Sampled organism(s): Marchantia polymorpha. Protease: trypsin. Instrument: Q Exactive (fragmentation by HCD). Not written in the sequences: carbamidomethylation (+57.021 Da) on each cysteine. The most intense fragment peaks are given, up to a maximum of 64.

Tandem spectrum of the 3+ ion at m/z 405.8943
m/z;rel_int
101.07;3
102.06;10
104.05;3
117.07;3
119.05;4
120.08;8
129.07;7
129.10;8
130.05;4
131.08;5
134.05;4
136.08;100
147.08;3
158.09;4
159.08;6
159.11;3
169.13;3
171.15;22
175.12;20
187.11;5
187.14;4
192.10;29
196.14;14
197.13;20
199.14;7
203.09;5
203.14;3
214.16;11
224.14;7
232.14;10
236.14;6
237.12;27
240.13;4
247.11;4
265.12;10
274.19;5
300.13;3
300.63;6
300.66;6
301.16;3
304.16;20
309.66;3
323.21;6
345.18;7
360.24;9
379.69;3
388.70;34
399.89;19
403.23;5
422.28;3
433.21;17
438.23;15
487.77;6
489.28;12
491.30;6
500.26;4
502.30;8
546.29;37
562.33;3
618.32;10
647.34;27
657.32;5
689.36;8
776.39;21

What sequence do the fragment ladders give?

The precursor at m/z 405.8943 with charge 3+ has a neutral mass of 1214.661 Da.

Stepping through the y ions from the C-terminus, beginning from water plus a proton (19.018):
y1 175.12: +156.10 = R
y2 232.14: +57.02 = G
y3 360.24: +128.10 = K
y4 489.28: +129.04 = E
y5 618.32: +129.04 = E
y6 689.36: +71.04 = A
y7 776.39: +87.03 = S
Gap from the last y ion to MH+: 439.28 = an open gap

The steps fix {439.28}SAEEKGR, where a mass stands for residues that they leave open.

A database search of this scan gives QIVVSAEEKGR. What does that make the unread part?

439.28 = QIVV (calculated 439.279)
Calculated mass 1214.662 Da; observed 1214.661 Da.

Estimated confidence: secure, 99%
Ion assignments: [(175.12, "y1"), (232.14, "y2"), (360.24, "y3"), (489.28, "y4"), (618.32, "y5"), (309.66, "y5++"), (689.36, "y6"), (345.18, "y6++"), (776.39, "y7"), (388.70, "y7++"), (438.23, "y8++"), (487.77, "y9++"), (158.09, "y1-NH3"), (236.14, "y4-H2O++"), (379.69, "y7-H2O++"), (224.14, "b2-H2O"), (323.21, "b3-H2O"), (422.28, "b4-H2O"), (101.07, "a1"), (214.16, "a2"), (399.89, "precursor-H2O+++"), (102.06, "imm(E)")]